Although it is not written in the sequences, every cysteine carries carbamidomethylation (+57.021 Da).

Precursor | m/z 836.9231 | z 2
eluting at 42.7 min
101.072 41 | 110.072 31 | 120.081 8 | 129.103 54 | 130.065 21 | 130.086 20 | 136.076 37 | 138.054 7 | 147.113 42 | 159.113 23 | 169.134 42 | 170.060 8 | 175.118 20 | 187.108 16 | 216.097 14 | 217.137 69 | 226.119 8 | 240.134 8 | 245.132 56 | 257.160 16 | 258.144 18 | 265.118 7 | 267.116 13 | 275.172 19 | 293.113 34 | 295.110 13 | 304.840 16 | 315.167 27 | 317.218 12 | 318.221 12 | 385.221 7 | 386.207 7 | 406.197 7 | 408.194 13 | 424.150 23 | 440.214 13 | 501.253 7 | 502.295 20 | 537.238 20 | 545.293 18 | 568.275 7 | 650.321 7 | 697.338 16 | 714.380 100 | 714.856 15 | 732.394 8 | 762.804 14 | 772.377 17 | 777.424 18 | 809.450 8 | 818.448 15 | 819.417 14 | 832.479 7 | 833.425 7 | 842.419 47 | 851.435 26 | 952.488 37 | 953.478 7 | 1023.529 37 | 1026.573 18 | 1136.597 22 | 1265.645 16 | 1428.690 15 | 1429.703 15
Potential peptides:
- IMYELATHPDVQQK (secure, 99%)
Modified residues: none | Elemental formula: C74H117N19O23S | Calculated mass: 1671.8290 Da | Mass error: +1.6 ppm | Share of listed intensity explained: 67% | Precursor neutral mass: 1671.832 Da | Residues whose order the peaks leave open: I1-M2, P9-D10, V11-Q12
Explained peaks: 147.11 is y1; 275.17 is y2; 502.30 is y4; 714.38 is y6; 851.44 is y7; 952.49 is y8; 1023.53 is y9; 1136.60 is y10; 1265.65 is y11; 1428.69 is y12; 714.86 is y12^2; 245.13 is b2; 408.19 is b3; 537.24 is b4; 650.32 is b5; 129.10 is y1-18; 130.09 is y1-17; 257.16 is y2-18; 258.14 is y2-17; 385.22 is y3-18; 386.21 is y3-17; 697.34 is y6-17; 833.43 is y7-18; 217.14 is a2; 265.12 is YE-28 internal; 267.12 is MY-28 internal; 293.11 is YE internal; 295.11 is MY internal; 406.20 is YEL internal; 424.15 is MYE internal; 440.21 is PDVQ internal; 568.28 is PDVQQ internal; 101.07 is Imm-Q; 110.07 is Imm-H; 136.08 is Imm-Y; 1429.70 is y12 iso1

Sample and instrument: Source organism: Homo sapiens. Recorded for this sample: material: liver tissue; method: LC-MS/MS, Q Exactive HF. Precursors were fragmented using HCD.